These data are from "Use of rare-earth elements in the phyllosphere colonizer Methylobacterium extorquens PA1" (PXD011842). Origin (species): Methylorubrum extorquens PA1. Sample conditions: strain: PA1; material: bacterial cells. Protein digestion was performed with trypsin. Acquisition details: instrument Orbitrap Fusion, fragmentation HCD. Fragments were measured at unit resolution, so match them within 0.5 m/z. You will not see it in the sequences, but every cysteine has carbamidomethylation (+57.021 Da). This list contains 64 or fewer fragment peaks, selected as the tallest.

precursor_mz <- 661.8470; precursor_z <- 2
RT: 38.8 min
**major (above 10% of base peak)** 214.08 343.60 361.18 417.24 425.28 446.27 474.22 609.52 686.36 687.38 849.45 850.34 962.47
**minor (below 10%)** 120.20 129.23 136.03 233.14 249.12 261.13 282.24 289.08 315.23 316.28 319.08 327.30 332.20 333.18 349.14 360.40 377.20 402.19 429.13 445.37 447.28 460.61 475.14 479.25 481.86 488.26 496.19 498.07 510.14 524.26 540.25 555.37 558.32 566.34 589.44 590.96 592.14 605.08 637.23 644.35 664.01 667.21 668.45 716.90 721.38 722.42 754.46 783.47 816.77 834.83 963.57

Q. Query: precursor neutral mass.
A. The value is 1321.679 Da, the product of (m/z − 1.00728) and 2.

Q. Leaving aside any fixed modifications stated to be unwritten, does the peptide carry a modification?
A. No modification to report.

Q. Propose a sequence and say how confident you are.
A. GGVFLYPGDNRK (99%)

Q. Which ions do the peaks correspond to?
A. 686.36: y6, 849.45: y7, 687.38: y6 iso1, 446.27: a5, 474.22: b5, 214.08: b3, 417.24: y3, 850.34: y7 iso1, 962.47: y8, 361.18: b4, 343.60: y6^2+, 425.28: y7^2+, 333.18: a4, 637.23: b6, 120.20: F immonium, 475.14: b5 iso1, 963.57: y8 iso1, 136.03: Y immonium

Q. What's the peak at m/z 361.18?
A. m/z 361.18: b4, the first 4 residues (GGVF), charge 1+.

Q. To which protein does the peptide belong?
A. Fructose-1,6-bisphosphatase class 1 (fbp, A9W1C8), residues 253 to 264.

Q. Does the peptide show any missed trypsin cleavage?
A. Missed cleavage count: 1; located after R11.

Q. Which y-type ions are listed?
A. y3, y6, y7 and y8.